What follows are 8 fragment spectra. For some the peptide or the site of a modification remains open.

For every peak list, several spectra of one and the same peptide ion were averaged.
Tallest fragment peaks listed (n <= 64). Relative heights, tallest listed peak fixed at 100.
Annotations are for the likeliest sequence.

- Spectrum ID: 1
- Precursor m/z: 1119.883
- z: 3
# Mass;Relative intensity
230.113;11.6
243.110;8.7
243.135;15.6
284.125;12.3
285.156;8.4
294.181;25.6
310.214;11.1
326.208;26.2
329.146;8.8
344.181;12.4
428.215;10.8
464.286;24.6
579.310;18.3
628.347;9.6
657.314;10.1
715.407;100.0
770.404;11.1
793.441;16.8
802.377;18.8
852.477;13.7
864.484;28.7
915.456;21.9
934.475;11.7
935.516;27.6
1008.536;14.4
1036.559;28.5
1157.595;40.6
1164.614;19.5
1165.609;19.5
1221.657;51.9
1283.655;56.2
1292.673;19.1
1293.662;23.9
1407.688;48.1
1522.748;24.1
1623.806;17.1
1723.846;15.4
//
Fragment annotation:
294.18  y2
464.29  y4
579.31  y5
793.44  y7
864.48  y8
935.52  y9
1036.56  y10
1164.61  y12
1221.66  y13
1292.67  y14
1407.69  y15
1522.75  y16
1623.81  y17
770.40  b8
310.21  b3-H2O
915.46  b9-H2O
230.11  int. GAT
243.11  int. GGQ
285.16  int. GNL
329.15  int. QEA
1165.61  y12 isotope
1293.66  y14 isotope
Candidates:
1. ITIGGQEAYLTSDGNLTTN(deam)DAGGATAATLDGLFK - 65%
2. ITIGGQEAYLTSDGN(deam)LTTNDAGGATAATLDGLFK - 25%
These differ only in where the modification sits.

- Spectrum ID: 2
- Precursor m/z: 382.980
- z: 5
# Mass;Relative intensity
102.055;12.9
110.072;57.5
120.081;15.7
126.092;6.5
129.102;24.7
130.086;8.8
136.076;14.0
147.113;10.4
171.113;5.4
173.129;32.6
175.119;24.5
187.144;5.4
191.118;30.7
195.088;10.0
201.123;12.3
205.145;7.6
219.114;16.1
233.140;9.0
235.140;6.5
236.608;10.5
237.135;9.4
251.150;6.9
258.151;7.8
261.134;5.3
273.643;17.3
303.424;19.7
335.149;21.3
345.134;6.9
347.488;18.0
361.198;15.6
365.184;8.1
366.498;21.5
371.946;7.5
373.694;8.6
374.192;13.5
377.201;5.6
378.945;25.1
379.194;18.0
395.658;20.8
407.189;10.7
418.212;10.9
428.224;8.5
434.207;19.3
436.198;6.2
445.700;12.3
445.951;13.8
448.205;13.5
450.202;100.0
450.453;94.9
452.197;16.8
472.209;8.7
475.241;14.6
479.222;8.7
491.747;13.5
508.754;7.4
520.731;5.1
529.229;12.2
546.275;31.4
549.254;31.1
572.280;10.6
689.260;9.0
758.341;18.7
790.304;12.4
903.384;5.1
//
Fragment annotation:
175.12  y1
335.15  y2
472.21  y3
236.61  y3++
529.23  y4
689.26  y5
345.13  y5++
790.30  y6
395.66  y6++
903.38  y7
452.20  y7++
520.73  y8++
347.49  y8+++
366.50  y9+++
171.11  b2
428.22  int. GDRV
102.06  E immonium
110.07  H immonium
Candidates:
1. IGDRVSGEGHITC(cam)GHC(cam)R - 99%
Matched intensity: 26%
Bond coverage: 10 of 16
Protein: L-threonine 3-dehydrogenase (tdh, P07913)
Order taken from the database: I1-G2, D3-E8

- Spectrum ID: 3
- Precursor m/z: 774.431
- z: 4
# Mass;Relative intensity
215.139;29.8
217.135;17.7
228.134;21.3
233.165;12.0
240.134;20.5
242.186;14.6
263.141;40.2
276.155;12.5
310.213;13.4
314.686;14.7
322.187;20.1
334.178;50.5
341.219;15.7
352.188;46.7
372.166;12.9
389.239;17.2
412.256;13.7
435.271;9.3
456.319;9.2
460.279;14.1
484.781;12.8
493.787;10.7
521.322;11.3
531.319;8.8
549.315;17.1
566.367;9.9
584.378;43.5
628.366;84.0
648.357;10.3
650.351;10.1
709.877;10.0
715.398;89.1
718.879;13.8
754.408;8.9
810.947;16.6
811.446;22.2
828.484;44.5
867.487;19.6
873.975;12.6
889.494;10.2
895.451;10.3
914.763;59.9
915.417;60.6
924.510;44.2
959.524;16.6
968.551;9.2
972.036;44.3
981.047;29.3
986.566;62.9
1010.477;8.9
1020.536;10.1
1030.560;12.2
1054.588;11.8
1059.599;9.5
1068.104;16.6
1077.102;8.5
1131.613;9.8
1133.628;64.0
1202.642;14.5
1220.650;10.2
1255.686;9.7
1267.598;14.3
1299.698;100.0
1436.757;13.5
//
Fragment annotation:
276.16  y2
389.24  y3
460.28  y4
531.32  y5
628.37  y6
314.69  y6++
715.40  y7
959.52  y9
1030.56  y10
1131.61  y11
1202.64  y12
1299.70  y13
650.35  y13++
1436.76  y14
718.88  y14++
754.41  y15++
810.95  y16++
867.49  y17++
215.14  b2
456.32  b4
584.38  b5
341.22  b6++
986.57  b9
493.79  b9++
1133.63  b10
709.88  y14-H2O++
310.21  b3-H2O
566.37  b5-H2O
968.55  b9-H2O
484.78  b9-H2O++
889.49  b16-H2O++
1059.60  b20-H2O++
240.13  int. PAA
242.19  int. LK
322.19  int. LAH
435.27  int. ILAH
811.45  y16++ isotope
Candidates:
1. ITLKQPFSAFIN(deam)ILAHPATAMISPAALEK - 99%
Matched intensity: 57%
Bond coverage: 21 of 28
Protein: Glutathione-binding protein GsiB (gsiB, P75797)
Order taken from the database: I1-T2, L3-K4, F7-A9, I11-N12, M21-I22, E28-K29

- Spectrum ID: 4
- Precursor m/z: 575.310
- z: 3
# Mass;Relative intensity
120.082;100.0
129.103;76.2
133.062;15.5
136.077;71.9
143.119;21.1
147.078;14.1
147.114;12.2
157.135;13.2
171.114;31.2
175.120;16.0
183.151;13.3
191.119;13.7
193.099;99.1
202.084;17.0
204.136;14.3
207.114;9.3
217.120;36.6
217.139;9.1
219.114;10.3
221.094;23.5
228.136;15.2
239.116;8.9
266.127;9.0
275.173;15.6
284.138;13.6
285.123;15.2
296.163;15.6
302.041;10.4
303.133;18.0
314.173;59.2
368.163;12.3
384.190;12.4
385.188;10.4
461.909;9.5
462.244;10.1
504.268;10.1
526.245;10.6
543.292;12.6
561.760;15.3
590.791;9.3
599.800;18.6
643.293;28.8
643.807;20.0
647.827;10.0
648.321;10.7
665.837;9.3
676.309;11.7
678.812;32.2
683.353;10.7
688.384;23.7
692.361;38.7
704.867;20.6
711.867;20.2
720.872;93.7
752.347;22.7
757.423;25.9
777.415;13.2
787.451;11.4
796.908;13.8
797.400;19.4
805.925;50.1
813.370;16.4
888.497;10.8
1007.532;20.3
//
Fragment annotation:
147.11  y1
204.14  y2
275.17  y3
688.38  y7
787.45  y8
888.50  y9
692.36  y14++
720.87  y15++
777.42  y16++
805.93  y17++
171.11  b2
129.10  y1-H2O
683.35  y14-H2O++
711.87  y15-H2O++
143.12  a2
228.14  int. GIG
385.19  int. VGPM
Candidates:
1. IGIGPSSSHTVGPMKAGK - 99%
Matched intensity: 32%
Bond coverage: 10 of 17
Protein: L-serine dehydratase 2 (sdaB, P30744)
Order taken from the database: P5-H9, G12-K15

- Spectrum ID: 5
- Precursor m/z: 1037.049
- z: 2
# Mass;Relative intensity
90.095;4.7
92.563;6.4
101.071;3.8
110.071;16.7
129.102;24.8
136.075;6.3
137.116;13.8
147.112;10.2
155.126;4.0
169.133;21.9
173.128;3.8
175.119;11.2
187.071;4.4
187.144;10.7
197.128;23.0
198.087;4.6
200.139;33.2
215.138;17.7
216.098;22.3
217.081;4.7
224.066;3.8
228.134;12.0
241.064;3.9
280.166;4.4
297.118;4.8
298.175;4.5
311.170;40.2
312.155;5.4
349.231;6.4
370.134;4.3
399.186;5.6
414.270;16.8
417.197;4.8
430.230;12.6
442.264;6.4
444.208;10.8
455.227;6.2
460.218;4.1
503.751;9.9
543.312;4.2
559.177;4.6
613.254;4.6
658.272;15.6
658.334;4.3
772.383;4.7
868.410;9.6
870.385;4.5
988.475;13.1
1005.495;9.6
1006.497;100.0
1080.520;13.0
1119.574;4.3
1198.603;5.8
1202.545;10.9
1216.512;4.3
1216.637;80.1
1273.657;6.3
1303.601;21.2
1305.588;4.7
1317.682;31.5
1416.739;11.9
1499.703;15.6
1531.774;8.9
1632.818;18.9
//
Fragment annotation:
147.11  y1
1005.50  y9
215.14  b2
442.26  b4
543.31  b5
658.33  b6
1416.74  b13
129.10  y1-H2O
988.48  y9-NH3
1198.60  y11-NH3
197.13  b2-H2O
311.17  b3-H2O
312.16  b3-NH3
187.14  a2
414.27  a4
280.17  int. VTP-H2O
298.18  int. VTP
417.20  int. TDVT
430.23  int. TNIT
444.21  int. NITD
110.07  H immonium
Candidates:
1. ITNITDVTPIPHNGCRPPK - 90%
Matched intensity: 31%
Bond coverage: 7 of 18
Protein: Small ribosomal subunit protein uS11 (rpsK, P0A7R9)
Order taken from the database: I1-T2, N3-I4, V7-I10, P11-N13, G14-P18

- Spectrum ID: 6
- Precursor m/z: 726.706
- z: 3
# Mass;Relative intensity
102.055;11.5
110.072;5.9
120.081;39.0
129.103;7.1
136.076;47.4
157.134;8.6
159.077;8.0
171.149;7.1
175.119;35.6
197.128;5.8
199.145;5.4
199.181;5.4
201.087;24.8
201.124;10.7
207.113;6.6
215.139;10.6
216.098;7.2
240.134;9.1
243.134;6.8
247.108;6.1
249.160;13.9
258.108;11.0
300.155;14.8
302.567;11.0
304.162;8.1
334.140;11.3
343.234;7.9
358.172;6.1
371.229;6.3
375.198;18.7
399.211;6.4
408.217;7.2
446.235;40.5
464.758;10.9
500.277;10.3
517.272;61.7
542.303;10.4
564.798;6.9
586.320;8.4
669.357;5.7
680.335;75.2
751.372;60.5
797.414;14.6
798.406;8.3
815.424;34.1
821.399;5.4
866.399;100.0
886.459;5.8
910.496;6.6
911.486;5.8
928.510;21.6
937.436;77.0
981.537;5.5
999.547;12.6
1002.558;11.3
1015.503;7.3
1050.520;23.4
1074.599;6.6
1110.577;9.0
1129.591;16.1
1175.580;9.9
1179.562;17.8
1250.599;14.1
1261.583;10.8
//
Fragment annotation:
175.12  y1
304.16  y2
375.20  y3
446.24  y4
517.27  y5
680.34  y6
751.37  y7
866.40  y8
937.44  y9
1050.52  y10
1179.56  y11
1250.60  y12
201.12  b2
371.23  b4
586.32  b6
815.42  b8
928.51  b9
999.55  b10
358.17  y3-NH3
240.13  b3-H2O
669.36  b7-H2O
797.41  b8-H2O
910.50  b9-H2O
911.49  b9-NH3
981.54  b10-H2O
1110.58  b11-H2O
343.23  a4
201.09  int. AE
215.14  int. EL-CO
216.10  int. SQ
243.13  int. EL
258.11  int. ADA
300.16  int. LAD
102.06  E immonium
136.08  Y immonium
798.41  b8-H2O isotope
Candidates:
1. ISGLSQTQIAELADAYAAAER - 99%
Matched intensity: 76%
Bond coverage: 16 of 20
Protein: Protein YdeP (ydeP, P77561)
Order taken from the database: I1-S2, G3-L4, S5-Q6, T7-Q8

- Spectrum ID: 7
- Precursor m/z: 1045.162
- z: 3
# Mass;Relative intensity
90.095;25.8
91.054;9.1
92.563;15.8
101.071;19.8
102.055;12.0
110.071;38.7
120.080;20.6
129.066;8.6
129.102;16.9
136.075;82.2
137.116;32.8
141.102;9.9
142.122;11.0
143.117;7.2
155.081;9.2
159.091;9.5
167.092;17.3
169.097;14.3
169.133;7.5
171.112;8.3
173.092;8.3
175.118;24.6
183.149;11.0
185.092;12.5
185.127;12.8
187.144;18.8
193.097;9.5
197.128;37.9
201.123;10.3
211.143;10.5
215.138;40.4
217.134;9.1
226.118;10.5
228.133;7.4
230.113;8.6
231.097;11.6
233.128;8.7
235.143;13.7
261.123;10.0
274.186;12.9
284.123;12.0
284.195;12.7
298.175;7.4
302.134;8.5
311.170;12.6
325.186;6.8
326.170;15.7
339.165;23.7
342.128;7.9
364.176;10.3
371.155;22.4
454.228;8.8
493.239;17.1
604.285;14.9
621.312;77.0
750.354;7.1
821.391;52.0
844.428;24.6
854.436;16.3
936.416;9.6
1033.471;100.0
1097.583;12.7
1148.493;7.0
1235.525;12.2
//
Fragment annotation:
175.12  y1
621.31  y4
750.35  y5
821.39  y6
936.42  y7
1033.47  y8
1148.49  y9
1235.53  y10
215.14  b2
604.29  y4-NH3
197.13  b2-H2O
326.17  b3-H2O
454.23  b5-H2O
187.14  a2
129.07  int. AG
143.12  int. GL-CO
171.11  int. GL
183.15  int. PL-CO
185.13  int. LA
201.12  int. LS
211.14  int. PL
228.13  int. VQ
231.10  int. TE
233.13  int. PY-CO
261.12  int. PY
284.12  int. PDA
298.18  int. PLS
302.13  int. TEA
101.07  Q immonium
102.06  E immonium
110.07  H immonium
120.08  F immonium
136.08  Y immonium
159.09  W immonium
Candidates:
1. ITEAGLAYAHPFPLSCVQSDPDAEPYWR - 90%
Matched intensity: 64%
Bond coverage: 9 of 27
Protein: Glucose-1-phosphate adenylyltransferase (glgC, P0A6V1)
Order taken from the database: I1-T2, E3-Q18, P25-W27

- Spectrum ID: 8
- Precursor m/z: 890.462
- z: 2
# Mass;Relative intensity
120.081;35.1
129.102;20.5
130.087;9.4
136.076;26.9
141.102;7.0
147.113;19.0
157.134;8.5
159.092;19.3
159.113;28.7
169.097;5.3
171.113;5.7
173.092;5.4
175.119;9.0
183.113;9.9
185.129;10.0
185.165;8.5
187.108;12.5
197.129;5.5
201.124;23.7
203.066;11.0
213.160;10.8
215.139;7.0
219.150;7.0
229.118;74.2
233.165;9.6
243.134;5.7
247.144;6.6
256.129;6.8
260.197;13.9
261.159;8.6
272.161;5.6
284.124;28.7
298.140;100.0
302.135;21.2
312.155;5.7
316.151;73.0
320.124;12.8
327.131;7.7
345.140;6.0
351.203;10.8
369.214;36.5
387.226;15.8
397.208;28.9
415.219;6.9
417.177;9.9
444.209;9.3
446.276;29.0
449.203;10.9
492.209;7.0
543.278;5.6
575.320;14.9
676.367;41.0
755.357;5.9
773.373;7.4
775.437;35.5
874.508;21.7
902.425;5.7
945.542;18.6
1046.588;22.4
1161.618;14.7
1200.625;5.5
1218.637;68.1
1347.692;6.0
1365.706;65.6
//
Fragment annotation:
147.11  y1
260.20  y2
446.28  y3
575.32  y4
676.37  y5
775.44  y6
874.51  y7
945.54  y8
1046.59  y9
1161.62  y10
1218.64  y11
1365.71  y12
229.12  b2
316.15  b3
415.22  b4
129.10  y1-H2O
130.09  y1-NH3
1200.63  y11-H2O
1347.69  y12-H2O
298.14  b3-H2O
397.21  b4-H2O
201.12  a2
387.23  a4
159.11  int. SV-CO
169.10  int. SV-H2O
171.11  int. AV
173.09  int. TA
187.11  int. SV
203.07  int. DS
219.15  int. VF-CO
247.14  int. VF
272.16  int. TAV
284.12  int. DSV-H2O
302.14  int. DSV
320.12  int. FGD
345.14  int. GDTA
417.18  int. TEW
449.20  int. DSVF
120.08  F immonium
159.09  W immonium
Candidates:
1. IDSVFGDTAVVTEWLK - 99%
Matched intensity: 80%
Bond coverage: 14 of 15
Order taken from the database: I1-D2

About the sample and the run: Derived from Escherichia coli. Fragmentation was carried out by HCD.